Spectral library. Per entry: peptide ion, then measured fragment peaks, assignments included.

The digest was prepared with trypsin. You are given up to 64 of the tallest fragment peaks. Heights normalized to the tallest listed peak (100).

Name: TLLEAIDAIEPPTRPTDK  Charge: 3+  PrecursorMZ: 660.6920
m/z 102.0522 intensidad 2
m/z 130.0781 intensidad 2
m/z 136.0756 intensidad 11
m/z 143.1176 intensidad 2
m/z 147.1126 intensidad 1 = y1+
m/z 157.1332 intensidad 4 = internal AI-CO
m/z 175.1106 intensidad 2
m/z 185.1280 intensidad 4 = internal AI
m/z 187.1420 intensidad 53 = a2+
m/z 192.1020 intensidad 5
m/z 199.1597 intensidad 2
m/z 201.0940 intensidad 4
m/z 215.1392 intensidad 29 = b2+
m/z 227.1752 intensidad 1 = internal LL
m/z 229.1186 intensidad 3 = internal ID
m/z 237.1238 intensidad 6
m/z 243.1343 intensidad 13 = internal LE
m/z 265.1187 intensidad 3
m/z 268.1663 intensidad 1
m/z 274.1024 intensidad 2
m/z 284.1235 intensidad 1
m/z 296.1607 intensidad 1 = internal PPT
m/z 300.1554 intensidad 12 = internal AID
m/z 314.1714 intensidad 11 = internal LEA
m/z 328.2244 intensidad 4 = b3+
m/z 354.2138 intensidad 2
m/z 371.2112 intensidad 11
m/z 383.1968 intensidad 2
m/z 387.1445 intensidad 3
m/z 397.2081 intensidad 2
m/z 411.1851 intensidad 3
m/z 429.1985 intensidad 6 = internal EAID
m/z 437.1687 intensidad 2
m/z 482.2206 intensidad 2
m/z 484.3365 intensidad 3
m/z 500.2345 intensidad 7
m/z 613.3199 intensidad 6
m/z 717.3887 intensidad 2 = y6+
m/z 742.3601 intensidad 1
m/z 765.3885 intensidad 9
m/z 771.4524 intensidad 12
m/z 783.3991 intensidad 7
m/z 814.4433 intensidad 12 = y7+
m/z 827.4377 intensidad 2
m/z 884.5380 intensidad 6
m/z 894.4482 intensidad 6
m/z 911.4952 intensidad 100 = y8+
m/z 1022.5297 intensidad 10 = y9-H2O+
m/z 1040.5367 intensidad 22 = y9+
m/z 1056.5842 intensidad 15
m/z 1153.6218 intensidad 10 = y10+
m/z 1157.6296 intensidad 4
m/z 1193.6030 intensidad 2
m/z 1224.6627 intensidad 5 = y11+
m/z 1339.6912 intensidad 9 = y12+
m/z 1339.7743 intensidad 6
m/z 1452.7776 intensidad 2 = y13+
m/z 1523.8049 intensidad 3 = y14+
Reliability: 0.99

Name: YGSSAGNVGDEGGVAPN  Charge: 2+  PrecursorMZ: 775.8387
m/z 116.0667 intensidad 2
m/z 120.0807 intensidad 1
m/z 127.0809 intensidad 2
m/z 129.0987 intensidad 6
m/z 133.0613 intensidad 7 = y1+
m/z 136.0755 intensidad 2 = imm. Y
m/z 169.0986 intensidad 6 = internal AP
m/z 171.0891 intensidad 3
m/z 187.0945 intensidad 1
m/z 201.1150 intensidad 1
m/z 213.0872 intensidad 11 = y2-NH3+
m/z 217.1104 intensidad 1
m/z 219.1366 intensidad 2
m/z 226.1239 intensidad 1
m/z 230.1136 intensidad 100 = y2+
m/z 244.1266 intensidad 2
m/z 281.1992 intensidad 4
m/z 301.1508 intensidad 14 = y3+
m/z 314.1715 intensidad 2
m/z 325.1502 intensidad 1
m/z 396.1869 intensidad 1
m/z 487.2135 intensidad 1
m/z 497.1995 intensidad 1
m/z 556.2298 intensidad 2
m/z 568.2365 intensidad 2
m/z 573.2501 intensidad 2
m/z 584.2075 intensidad 1
m/z 586.2514 intensidad 2
m/z 592.2360 intensidad 2
m/z 602.2255 intensidad 2
m/z 620.2310 intensidad 4 = b7-NH3+
m/z 637.2524 intensidad 2 = b7+
m/z 685.3062 intensidad 1
m/z 691.3029 intensidad 3
m/z 708.3209 intensidad 2
m/z 719.2990 intensidad 4 = b8-NH3+
m/z 736.3243 intensidad 5 = b8+
m/z 741.3494 intensidad 2
m/z 748.3296 intensidad 1
m/z 758.3317 intensidad 3 = y8+
m/z 762.3439 intensidad 1
m/z 790.3642 intensidad 1
m/z 807.3612 intensidad 1
m/z 839.3454 intensidad 2
m/z 856.3762 intensidad 3
m/z 908.3792 intensidad 3 = b10+
m/z 1019.4101 intensidad 2 = b11-H2O+
m/z 1133.4449 intensidad 4 = b13-H2O+
m/z 1151.4558 intensidad 4 = b13+
m/z 1222.5125 intensidad 1
m/z 1232.5184 intensidad 2 = b14-H2O+
m/z 1249.5918 intensidad 1
m/z 1303.5457 intensidad 2 = b15-H2O+
Reliability: 0.99

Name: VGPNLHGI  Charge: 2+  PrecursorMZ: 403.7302
m/z 103.1229 intensidad 9
m/z 110.0710 intensidad 13 = imm. H
m/z 120.0804 intensidad 31
m/z 127.0868 intensidad 9
m/z 129.0996 intensidad 100
m/z 132.0808 intensidad 4
m/z 136.0755 intensidad 6
m/z 143.0745 intensidad 25
m/z 147.1130 intensidad 9
m/z 157.0987 intensidad 21 = b2+
m/z 159.0914 intensidad 4
m/z 171.1482 intensidad 4
m/z 174.1577 intensidad 26
m/z 175.1080 intensidad 10
m/z 181.0975 intensidad 3
m/z 185.1197 intensidad 13
m/z 189.1234 intensidad 4 = y2+
m/z 202.1071 intensidad 9
m/z 203.1030 intensidad 3
m/z 209.0923 intensidad 3
m/z 218.1469 intensidad 3
m/z 231.6259 intensidad 4
m/z 245.2267 intensidad 6
m/z 251.0969 intensidad 15
m/z 260.1377 intensidad 3
m/z 272.1721 intensidad 8
m/z 274.1188 intensidad 11
m/z 290.6307 intensidad 3
m/z 299.1286 intensidad 6
m/z 308.1780 intensidad 5
m/z 313.1602 intensidad 8
m/z 325.6856 intensidad 29 = y6++
m/z 326.1831 intensidad 40 = y3+
m/z 336.6815 intensidad 3
m/z 339.6881 intensidad 4
m/z 342.2116 intensidad 3
m/z 355.1502 intensidad 5
m/z 368.1762 intensidad 6
m/z 385.2500 intensidad 10
m/z 389.2507 intensidad 5
m/z 393.2495 intensidad 3
m/z 434.2495 intensidad 5
m/z 439.2655 intensidad 6 = y4+
m/z 462.2449 intensidad 7
m/z 491.2720 intensidad 10
m/z 504.2789 intensidad 20
m/z 507.1525 intensidad 7
m/z 519.2646 intensidad 19
m/z 535.1539 intensidad 15
m/z 553.2773 intensidad 26
m/z 591.2550 intensidad 11
m/z 619.2544 intensidad 22
m/z 637.2673 intensidad 85
m/z 643.3580 intensidad 7
m/z 650.3616 intensidad 14 = y6+
m/z 655.2759 intensidad 60
m/z 668.3941 intensidad 17
m/z 686.4045 intensidad 10
m/z 696.3862 intensidad 10
m/z 707.3612 intensidad 9
m/z 707.3824 intensidad 37 = y7+
m/z 714.3978 intensidad 17
m/z 726.3155 intensidad 20
m/z 807.4688 intensidad 27
Reliability: 0.98